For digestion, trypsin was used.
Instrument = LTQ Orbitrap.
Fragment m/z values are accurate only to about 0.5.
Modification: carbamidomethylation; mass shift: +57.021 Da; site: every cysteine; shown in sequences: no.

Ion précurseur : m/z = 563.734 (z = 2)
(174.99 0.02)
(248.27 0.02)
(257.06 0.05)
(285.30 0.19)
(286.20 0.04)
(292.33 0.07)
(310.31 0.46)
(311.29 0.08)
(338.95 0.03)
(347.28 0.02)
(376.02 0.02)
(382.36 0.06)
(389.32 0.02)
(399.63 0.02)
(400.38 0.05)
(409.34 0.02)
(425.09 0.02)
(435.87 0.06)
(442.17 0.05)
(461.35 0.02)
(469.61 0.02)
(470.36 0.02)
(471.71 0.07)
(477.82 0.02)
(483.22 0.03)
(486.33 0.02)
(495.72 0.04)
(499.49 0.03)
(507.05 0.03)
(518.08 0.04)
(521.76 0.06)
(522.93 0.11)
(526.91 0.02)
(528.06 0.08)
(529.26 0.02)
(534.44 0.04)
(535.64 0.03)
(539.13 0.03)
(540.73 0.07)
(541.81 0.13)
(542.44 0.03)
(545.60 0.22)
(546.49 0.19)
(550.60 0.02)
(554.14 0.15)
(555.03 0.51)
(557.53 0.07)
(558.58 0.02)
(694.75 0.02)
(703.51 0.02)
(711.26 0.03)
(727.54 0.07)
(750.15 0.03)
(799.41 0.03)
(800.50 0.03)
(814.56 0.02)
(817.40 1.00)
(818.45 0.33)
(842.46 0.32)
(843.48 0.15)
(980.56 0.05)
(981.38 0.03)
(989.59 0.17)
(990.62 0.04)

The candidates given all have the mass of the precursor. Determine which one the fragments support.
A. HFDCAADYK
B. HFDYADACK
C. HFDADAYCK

A, peptide HFDCAADYK.

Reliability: 99%
Annotated peaks:
  817.40 b7
  555.03 parent-H2O++
  310.31 y2
  818.45 b7 isotope
  842.46 y7
  285.30 b2
  989.59 y8
  843.48 y7 isotope
  727.54 y6
  292.33 y2-H2O
  382.36 b3-H2O
  980.56 b8
  400.38 b3
  990.62 y8 isotope
  981.38 b8 isotope
  799.41 b7-H2O